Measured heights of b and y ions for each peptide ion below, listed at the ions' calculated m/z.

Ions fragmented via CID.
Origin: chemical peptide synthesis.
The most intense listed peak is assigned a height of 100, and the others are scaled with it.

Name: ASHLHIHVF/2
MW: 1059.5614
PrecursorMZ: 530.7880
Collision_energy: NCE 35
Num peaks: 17
166.086 4 y1
265.155 10 y2
296.135 5 b3
383.224 2 y6++
398.714 39 b7++
402.214 11 y3
409.219 8 b4
448.248 100 b8++
451.753 30 y7++
495.269 5 y8++
515.298 8 y4
546.278 5 b5
652.357 14 y5
659.362 11 b6
765.441 8 y6
796.421 17 b7
895.490 4 b8

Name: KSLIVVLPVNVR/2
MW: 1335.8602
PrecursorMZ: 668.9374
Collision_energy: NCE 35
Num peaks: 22
216.134 2 b2
329.218 5 b3
388.230 2 y3
425.792 5 b8++
442.302 15 b4
487.299 2 y4
504.832 1 y9++
541.371 28 b5
581.882 2 b11++
584.352 88 y5
604.890 2 y11++
640.439 30 b6
697.436 68 y6
753.523 45 b7
796.504 97 y7
895.572 100 y8
949.644 2 b9
1008.656 28 y9
1063.687 1 b10
1121.740 13 y10
1162.756 3 b11
1208.772 22 y11

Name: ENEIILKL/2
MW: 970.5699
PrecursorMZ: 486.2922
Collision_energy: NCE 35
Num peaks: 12
244.093 6 b2
260.197 100 y2
300.228 3 y5++
364.749 6 y6++
373.135 99 b3
420.745 41 b7++
421.771 18 y7++
599.449 25 y5
712.388 30 b6
728.492 24 y6
840.483 28 b7
842.535 3 y7

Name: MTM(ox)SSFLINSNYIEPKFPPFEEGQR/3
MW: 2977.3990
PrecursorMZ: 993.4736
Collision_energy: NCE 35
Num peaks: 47
380.131 2 b3
431.706 1 y7++
467.163 4 b4
480.233 7 y8++
489.242 4 y4
554.195 5 b5
617.814 3 y10++
618.284 3 y5
666.341 52 y11++
701.263 5 b6
730.862 17 y12++
765.353 3 y6
787.404 9 y13++
814.347 10 b7
862.405 7 y7
868.936 7 y14++
925.957 7 y15++
927.431 14 b8
936.947 4 b16++
959.458 34 y8
969.473 30 y16++
1010.481 5 b17++
1026.495 100 y17++
1041.474 4 b9
1059.008 2 b18++
1083.037 94 y18++
1106.526 8 y9
1107.534 8 b19++
1128.506 4 b10
1139.579 76 y19++
1181.068 2 b20++
1213.113 77 y20++
1234.621 3 y10
1242.549 2 b11
1245.590 3 b21++
1256.629 34 y21++
1300.145 50 y22++
1310.111 1 b22++
1331.674 11 y11
1338.622 2 b23++
1373.663 11 y23++
1402.651 3 b24++
1405.613 3 b12
1424.187 7 y24++
1460.717 1 y12
1518.697 4 b13
1647.739 6 b14

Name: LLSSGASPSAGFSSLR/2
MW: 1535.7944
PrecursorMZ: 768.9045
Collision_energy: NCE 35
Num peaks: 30
288.203 1 y2
314.207 2 b3
375.235 2 y3
458.261 2 b5
461.243 2 y9++
462.267 8 y4
504.759 2 y10++
529.298 6 b6
568.788 2 y12++
609.336 3 y5
612.304 7 y13++
616.330 12 b7
655.820 28 y14++
666.357 14 y6
712.362 4 y15++
713.383 2 b8
737.394 7 y7
800.415 1 b9
824.426 3 y8
871.452 4 b10
921.479 100 y9
928.473 1 b11
1008.511 50 y10
1075.542 5 b12
1079.548 12 y11
1136.569 13 y12
1162.574 2 b13
1223.601 7 y13
1310.634 10 y14
1362.690 2 b15

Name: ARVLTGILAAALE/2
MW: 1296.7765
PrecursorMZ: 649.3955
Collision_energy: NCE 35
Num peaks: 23
261.145 18 y2
299.687 1 b6++
327.214 4 b3
332.182 8 y3
403.219 8 y4
412.771 2 b8++
440.298 7 b4
448.290 6 b9++
474.256 10 y5
483.808 26 b10++
519.327 100 b11++
541.346 4 b5
575.869 91 b12++
587.340 14 y6
598.367 2 b6
711.451 22 b7
757.445 2 y8
824.535 20 b8
858.493 3 y9
895.572 24 b9
966.609 38 b10
1037.647 75 b11
1150.731 5 b12

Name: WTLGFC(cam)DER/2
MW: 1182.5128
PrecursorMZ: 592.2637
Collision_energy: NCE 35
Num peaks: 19
175.119 2 y1
288.134 22 b2
304.162 34 y2
363.647 2 y5++
392.158 1 y6++
401.218 3 b3
419.188 10 y3
448.700 21 y7++
458.240 5 b4
499.224 1 y8++
579.219 38 y4
605.308 5 b5
726.288 22 y5
765.339 2 b6
783.309 81 y6
880.366 23 b7
896.393 100 y7
997.441 12 y8
1009.408 2 b8

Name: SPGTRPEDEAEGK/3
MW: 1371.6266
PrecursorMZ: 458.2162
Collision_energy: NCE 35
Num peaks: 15
185.092 5 b2
204.134 7 y2
404.214 1 y4
420.696 1 b8++
437.693 2 y8++
485.217 1 b9++
515.744 2 y9++
520.736 2 b10++
533.257 2 y5
566.267 11 y10++
585.257 15 b11++
594.778 100 y11++
596.315 11 b6
613.768 1 b12++
643.305 9 y12++

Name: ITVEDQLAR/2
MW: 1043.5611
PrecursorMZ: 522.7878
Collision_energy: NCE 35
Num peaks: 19
175.119 6 y1
215.139 23 b2
244.153 1 y4++
246.156 9 y2
314.207 2 b3
359.240 8 y3
366.188 1 y6++
415.722 36 y7++
443.250 11 b4
466.246 11 y8++
487.299 13 y4
558.277 7 b5
602.326 33 y5
686.336 3 b6
731.368 54 y6
799.420 6 b7
830.437 100 y7
870.457 5 b8
931.484 16 y8

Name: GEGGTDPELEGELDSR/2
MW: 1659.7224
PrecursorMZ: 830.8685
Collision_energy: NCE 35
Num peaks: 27
262.151 12 y2
377.178 5 y3
490.262 10 y4
517.189 17 b6
572.778 9 y10++
614.242 1 b7
619.305 4 y5
630.291 3 y11++
676.326 40 y6
680.815 4 y12++
709.326 3 y13++
737.836 27 y14++
743.284 9 b8
802.358 3 y15++
805.369 24 y7
856.368 11 b9
918.453 16 y8
985.411 16 b10
1042.432 3 b11
1047.495 4 y9
1144.548 100 y10
1171.475 5 b12
1259.575 14 y11
1284.559 3 b13
1360.623 2 y12
1399.586 11 b14
1474.666 2 y14